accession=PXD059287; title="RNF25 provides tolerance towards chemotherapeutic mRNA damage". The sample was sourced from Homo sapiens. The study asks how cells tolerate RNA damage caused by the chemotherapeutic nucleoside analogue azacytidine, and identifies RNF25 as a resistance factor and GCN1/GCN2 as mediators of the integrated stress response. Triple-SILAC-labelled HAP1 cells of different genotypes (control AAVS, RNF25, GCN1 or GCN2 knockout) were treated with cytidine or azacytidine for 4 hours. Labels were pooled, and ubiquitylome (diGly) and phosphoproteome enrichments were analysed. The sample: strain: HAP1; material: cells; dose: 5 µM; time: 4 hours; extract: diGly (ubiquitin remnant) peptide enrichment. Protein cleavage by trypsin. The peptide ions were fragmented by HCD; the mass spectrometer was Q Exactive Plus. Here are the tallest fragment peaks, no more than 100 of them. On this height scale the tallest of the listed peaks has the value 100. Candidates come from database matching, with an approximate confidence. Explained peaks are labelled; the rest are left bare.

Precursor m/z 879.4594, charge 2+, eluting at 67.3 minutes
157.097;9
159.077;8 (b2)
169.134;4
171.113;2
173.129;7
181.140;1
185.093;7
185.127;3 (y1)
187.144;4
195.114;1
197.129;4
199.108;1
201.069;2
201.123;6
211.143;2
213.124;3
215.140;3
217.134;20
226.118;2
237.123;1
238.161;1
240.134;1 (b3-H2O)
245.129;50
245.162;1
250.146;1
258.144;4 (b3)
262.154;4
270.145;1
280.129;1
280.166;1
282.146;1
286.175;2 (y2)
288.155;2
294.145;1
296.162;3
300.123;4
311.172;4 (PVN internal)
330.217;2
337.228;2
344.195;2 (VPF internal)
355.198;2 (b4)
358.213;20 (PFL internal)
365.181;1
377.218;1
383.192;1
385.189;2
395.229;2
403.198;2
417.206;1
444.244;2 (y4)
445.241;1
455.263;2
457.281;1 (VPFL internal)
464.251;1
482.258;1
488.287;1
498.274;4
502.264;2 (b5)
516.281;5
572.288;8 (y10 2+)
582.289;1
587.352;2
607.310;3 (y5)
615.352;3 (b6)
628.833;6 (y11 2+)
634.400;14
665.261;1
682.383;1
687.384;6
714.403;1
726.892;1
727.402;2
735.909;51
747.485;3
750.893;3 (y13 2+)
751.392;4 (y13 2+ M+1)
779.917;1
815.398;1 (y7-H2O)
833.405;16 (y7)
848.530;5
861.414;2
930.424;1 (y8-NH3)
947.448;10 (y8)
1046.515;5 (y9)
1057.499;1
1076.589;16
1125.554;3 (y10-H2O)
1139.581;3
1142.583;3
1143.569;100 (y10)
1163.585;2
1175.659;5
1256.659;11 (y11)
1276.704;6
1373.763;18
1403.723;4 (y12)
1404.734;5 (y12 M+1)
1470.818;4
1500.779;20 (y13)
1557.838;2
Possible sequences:
1. SAVPFLPVNPEYSATR(+10) | almost certain
Calculated mass: 1756.9024 Da | Mass error: +1.1 ppm | Intensity explained: 43% | Bonds covered: 12 of 15 | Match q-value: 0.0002 | Measured neutral mass: 1756.904 Da